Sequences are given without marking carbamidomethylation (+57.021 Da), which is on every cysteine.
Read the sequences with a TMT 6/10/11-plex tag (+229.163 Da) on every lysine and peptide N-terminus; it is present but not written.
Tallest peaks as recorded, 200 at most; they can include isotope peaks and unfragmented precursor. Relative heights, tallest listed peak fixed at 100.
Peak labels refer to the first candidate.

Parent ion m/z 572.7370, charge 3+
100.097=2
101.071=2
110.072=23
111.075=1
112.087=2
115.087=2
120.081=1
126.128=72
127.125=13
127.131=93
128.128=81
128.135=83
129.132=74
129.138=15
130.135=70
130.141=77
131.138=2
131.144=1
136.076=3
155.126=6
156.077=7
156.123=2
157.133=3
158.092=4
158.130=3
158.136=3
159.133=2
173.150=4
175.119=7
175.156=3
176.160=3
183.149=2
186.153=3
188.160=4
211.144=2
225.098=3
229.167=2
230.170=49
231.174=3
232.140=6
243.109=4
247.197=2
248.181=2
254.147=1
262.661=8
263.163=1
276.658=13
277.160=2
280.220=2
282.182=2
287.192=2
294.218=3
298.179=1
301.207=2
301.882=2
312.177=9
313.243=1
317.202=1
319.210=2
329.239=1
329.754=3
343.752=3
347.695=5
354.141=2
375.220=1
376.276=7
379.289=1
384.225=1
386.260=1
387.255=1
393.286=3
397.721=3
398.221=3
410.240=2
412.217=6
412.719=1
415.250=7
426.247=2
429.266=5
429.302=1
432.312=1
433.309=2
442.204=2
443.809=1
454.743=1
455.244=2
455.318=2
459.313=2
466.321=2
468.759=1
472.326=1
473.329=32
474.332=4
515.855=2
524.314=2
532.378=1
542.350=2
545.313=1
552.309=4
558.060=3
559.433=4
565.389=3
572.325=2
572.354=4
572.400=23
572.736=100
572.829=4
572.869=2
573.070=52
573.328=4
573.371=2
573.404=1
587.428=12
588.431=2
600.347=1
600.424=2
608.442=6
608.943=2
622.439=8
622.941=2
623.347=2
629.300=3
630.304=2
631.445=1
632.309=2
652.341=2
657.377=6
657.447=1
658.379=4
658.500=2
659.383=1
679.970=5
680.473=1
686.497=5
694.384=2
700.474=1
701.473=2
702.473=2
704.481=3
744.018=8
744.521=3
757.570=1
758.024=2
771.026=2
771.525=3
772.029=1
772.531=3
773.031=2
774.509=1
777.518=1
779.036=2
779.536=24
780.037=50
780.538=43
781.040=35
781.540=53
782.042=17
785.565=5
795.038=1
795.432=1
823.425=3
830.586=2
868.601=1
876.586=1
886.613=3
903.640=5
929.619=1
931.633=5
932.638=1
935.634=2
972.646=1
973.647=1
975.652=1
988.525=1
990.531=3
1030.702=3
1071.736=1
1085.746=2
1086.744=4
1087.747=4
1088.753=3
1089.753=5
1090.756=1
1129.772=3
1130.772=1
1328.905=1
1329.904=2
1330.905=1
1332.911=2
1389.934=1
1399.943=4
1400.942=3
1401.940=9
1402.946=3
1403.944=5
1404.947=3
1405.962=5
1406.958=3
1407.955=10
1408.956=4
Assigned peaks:
| m/z | ion |
|---|---|
| 376.276 | y(1) |
| 473.329 | y(2) |
| 830.586 | y(3) |
| 931.633 | y(4) |
| 466.321 | y(4)(2+) |
| 1030.702 | y(5) |
| 515.855 | y(5)(2+) |
| 1129.772 | y(6) |
| 565.389 | y(6)(2+) |
| 587.428 | b(1) |
| 294.218 | b(1)(2+) |
| 686.497 | b(2) |
| 343.752 | b(2)(2+) |
| 785.565 | b(3) |
| 393.286 | b(3)(2+) |
| 886.613 | b(4) |
| 443.809 | b(4)(2+) |
| 622.439 | b(5)(2+) |
| 455.318 | y(2)-H2O |
| 868.601 | b(4)-H2O |
| 559.433 | a(1) |
| 658.500 | a(2) |
| 757.570 | a(3) |
| 572.736 | precursor(3+) |
| 230.170 | tag ion |
| 126.128 | reporter ion |
| 127.125 | reporter ion |
| 127.131 | reporter ion |
| 128.128 | reporter ion |
| 128.135 | reporter ion |
| 129.132 | reporter ion |
| 129.138 | reporter ion |
| 130.135 | reporter ion |
| 130.141 | reporter ion |
| 131.138 | reporter ion |
| 131.144 | reporter ion |
| 231.174 | tag ion+i |
| 474.332 | y(2)+i |
| 573.070 | precursor(3+)+i |
| 573.404 | precursor(3+)+2i |
| 588.431 | b(1)+i |
| 622.941 | b(5)(2+)+i |
| 932.638 | y(4)+i |
| 1130.772 | y(6)+i |
Peptide: KVVTKPK, 99%
Elemental formula: C69[13C]16H150N14[15N]4O17 | Error: +2.7 ppm | Explained intensity: 57% | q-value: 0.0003 | Order taken from the database: none

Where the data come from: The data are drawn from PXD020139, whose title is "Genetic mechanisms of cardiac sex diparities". The sample derives from Mus musculus. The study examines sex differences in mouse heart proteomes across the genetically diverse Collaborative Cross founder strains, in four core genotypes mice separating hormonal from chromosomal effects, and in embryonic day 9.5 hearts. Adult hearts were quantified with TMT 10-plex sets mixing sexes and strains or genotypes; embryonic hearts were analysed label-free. Sample conditions: material: heart; mixed conditions: sexes and strains or genotypes in one TMT set; fraction: 3. The proteins underwent trypsin digestion. Tandem mass spectra were obtained on Q Exactive HF by means of HCD fragmentation.